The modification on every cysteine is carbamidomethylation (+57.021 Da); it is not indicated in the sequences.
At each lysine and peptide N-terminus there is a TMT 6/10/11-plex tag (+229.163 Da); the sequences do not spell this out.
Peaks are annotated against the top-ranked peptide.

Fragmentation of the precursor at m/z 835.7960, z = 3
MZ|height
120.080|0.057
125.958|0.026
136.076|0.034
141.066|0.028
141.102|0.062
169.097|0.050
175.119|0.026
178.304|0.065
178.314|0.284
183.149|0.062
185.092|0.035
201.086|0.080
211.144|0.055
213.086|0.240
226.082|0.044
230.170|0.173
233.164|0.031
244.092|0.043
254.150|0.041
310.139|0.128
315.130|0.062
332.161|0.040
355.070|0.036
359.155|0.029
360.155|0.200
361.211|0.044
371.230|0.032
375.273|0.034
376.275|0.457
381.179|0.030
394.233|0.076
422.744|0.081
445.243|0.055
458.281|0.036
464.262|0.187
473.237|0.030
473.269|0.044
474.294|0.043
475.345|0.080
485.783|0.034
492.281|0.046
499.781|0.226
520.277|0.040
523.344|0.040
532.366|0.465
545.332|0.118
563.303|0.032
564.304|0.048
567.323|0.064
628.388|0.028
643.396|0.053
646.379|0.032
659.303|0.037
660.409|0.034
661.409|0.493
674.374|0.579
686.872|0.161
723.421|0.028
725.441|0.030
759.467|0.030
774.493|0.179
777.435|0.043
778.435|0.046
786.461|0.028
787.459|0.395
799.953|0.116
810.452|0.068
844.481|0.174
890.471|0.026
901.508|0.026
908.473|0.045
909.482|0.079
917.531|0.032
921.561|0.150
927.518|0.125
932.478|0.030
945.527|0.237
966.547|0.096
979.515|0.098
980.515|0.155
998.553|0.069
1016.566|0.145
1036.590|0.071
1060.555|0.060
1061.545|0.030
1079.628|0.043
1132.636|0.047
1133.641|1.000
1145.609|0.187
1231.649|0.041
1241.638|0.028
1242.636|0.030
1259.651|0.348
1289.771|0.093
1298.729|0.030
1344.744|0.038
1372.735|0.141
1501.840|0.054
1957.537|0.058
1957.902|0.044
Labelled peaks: 376.275 is y1, 475.345 is y2, 532.366 is y3, 661.409 is y4, 774.493 is y5, 921.561 is y6, 1036.590 is y7, 1133.641 is y8, 567.323 is y8++, 361.211 is b1, 474.294 is b2, 545.332 is b3, 674.374 is b4, 787.459 is b5, 844.481 is b6, 945.527 is b7, 1016.566 is b8, 1145.609 is b9, 1259.651 is b10, 1372.735 is b11, 643.396 is y4-H2O, 927.518 is b7-H2O, 998.553 is b8-H2O, 1241.638 is b10-H2O, 646.379 is a4, 759.467 is a5, 917.531 is a7, 1231.649 is a10, 1344.744 is a11, 183.149 is IP-CO internal, 185.092 is PD-CO internal, 201.086 is AE internal, 211.144 is IP internal, 213.086 is PD internal, 226.082 is EN-H2O internal, 244.092 is EN internal, 315.130 is AEN internal, 359.155 is GTAE internal, 360.155 is PDF internal, 473.237 is IPDF internal, 659.303 is PDFIEG internal, 120.080 is immonium F, 230.170 is intact tag, 1242.636 is b10-H2O iso1
Leading candidate: MLAEIGTAENIPDFIEGVK - 99%
Molecular formula: C107[13C]8H187N23[15N]2O34S; Precursor mass error: +2.4 ppm; Intensity explained: 67%; Cleavages seen: 18 of 18; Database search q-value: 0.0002

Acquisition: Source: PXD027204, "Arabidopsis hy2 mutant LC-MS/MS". The sample under study is from Arabidopsis thaliana. The sample was digested using trypsin. Spectra were acquired by HCD fragmentation; the instrument was Orbitrap Fusion Lumos.